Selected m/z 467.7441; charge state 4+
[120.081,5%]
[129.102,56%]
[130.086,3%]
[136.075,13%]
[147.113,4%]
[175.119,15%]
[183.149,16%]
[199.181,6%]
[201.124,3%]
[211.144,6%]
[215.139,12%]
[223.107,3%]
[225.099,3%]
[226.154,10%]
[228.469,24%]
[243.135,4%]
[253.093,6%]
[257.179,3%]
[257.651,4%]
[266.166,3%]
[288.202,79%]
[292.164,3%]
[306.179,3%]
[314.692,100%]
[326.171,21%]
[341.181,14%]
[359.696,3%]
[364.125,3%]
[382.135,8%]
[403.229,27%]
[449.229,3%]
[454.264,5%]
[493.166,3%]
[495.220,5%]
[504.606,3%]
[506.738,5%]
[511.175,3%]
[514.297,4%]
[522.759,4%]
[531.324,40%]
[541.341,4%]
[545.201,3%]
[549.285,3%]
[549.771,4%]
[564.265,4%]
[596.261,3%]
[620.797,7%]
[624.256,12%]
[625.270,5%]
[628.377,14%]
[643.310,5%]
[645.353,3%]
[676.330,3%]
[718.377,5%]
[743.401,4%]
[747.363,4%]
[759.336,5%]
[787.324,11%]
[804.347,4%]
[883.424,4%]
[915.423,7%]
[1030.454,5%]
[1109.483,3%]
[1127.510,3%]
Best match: LEDHEYKPLDPKDIR
Match probability: 0.99
Modified residues: none | Monoisotopic mass: 1866.9476 Da | Error: -0.2 ppm | Explained intensity: 72% | Cleavages seen: 12 of 14 | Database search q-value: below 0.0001 | Protein: Calcium homeostasis endoplasmic reticulum protein (CHERP, Q8IWX8) | Order not fixed by the main ion series: L1-E2, D3-H4
Peak identities: 175.119: y1; 288.202: y2; 403.229: y3; 531.324: y4; 266.166: y4 2+; 628.377: y5; 314.692: y5 2+; 743.401: y6; 243.135: b2; 495.220: b4; 624.256: b5; 787.324: b6; 915.423: b7; 506.738: b8 2+; 620.797: b10 2+; 514.297: y4-NH3; 257.651: y4-NH3 2+; 306.179: y5-NH3 2+; 215.139: a2; 183.149: internal PL-CO; 211.144: internal PL; 225.099: internal DH-CO; 226.154: internal KP; 253.093: internal DH; 292.164: internal YK; 326.171: internal PLD; 341.181: internal DPK; 364.125: internal EDH-H2O; 382.135: internal EDH; 454.264: internal KPLD; 511.175: internal EDHE; 545.201: internal DHEY; 136.075: imm Y

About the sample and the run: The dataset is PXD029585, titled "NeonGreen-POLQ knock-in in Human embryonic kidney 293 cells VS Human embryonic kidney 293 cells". The sample was taken from Homo sapiens. Sample details: strain: HEK-293T; material: nuclear extract; extract: mNeonGreen-Trap immunoprecipitation. The proteins had been digested by trypsin. Acquisition details: instrument Orbitrap Exploris 480, fragmentation HCD.